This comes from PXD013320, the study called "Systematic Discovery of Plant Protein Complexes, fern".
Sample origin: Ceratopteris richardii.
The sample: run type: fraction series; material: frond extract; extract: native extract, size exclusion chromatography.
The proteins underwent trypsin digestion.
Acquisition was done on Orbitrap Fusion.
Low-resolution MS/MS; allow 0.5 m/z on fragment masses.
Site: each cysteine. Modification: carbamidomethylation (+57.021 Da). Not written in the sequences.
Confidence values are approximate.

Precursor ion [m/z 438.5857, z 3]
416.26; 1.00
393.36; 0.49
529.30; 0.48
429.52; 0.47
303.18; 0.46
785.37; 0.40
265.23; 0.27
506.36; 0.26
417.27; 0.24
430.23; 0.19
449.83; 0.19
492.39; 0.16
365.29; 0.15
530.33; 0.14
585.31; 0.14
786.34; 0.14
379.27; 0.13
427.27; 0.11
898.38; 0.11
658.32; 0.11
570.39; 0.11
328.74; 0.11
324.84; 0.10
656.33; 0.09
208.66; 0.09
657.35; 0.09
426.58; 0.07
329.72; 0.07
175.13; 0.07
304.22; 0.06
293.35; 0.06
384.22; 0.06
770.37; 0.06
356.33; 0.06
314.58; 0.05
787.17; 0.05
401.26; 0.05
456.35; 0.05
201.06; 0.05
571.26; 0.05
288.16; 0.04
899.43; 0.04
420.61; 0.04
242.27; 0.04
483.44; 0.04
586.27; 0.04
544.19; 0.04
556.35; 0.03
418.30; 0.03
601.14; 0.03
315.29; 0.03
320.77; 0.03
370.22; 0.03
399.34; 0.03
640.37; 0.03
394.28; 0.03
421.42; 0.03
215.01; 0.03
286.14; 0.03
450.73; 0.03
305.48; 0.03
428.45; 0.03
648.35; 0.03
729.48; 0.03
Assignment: LKDVEAEILQR
Match confidence: 0.99
Other candidates: nothing close
PTMs: none; Chemical formula: C57H100N16O19; Calculated monoisotopic mass: 1312.7351 Da; Share of listed intensity explained: 74%; Bonds covered: 8 of 10; Species: Ceratopteris richardii; Precursor neutral mass: 1312.735 Da
Annotation: 416.26 is y3, 393.36 is b7++, 529.30 is y4, 429.52 is y7++, 303.18 is y2, 785.37 is b7, 265.23 is y4++, 506.36 is b9++, 417.27 is y3 iso1, 449.83 is b8++, 365.29 is y6++, 530.33 is y4 iso1, 585.31 is b5, 786.34 is b7 iso1, 898.38 is b8, 658.32 is y5, 570.39 is b10++, 328.74 is b6++, 656.33 is b6, 208.66 is y3++, 175.13 is y1, 456.35 is b4, 899.43 is b8 iso1, 242.27 is b2, 586.27 is b5 iso1, 640.37 is y5-H2O, 286.14 is y2-NH3, 729.48 is y6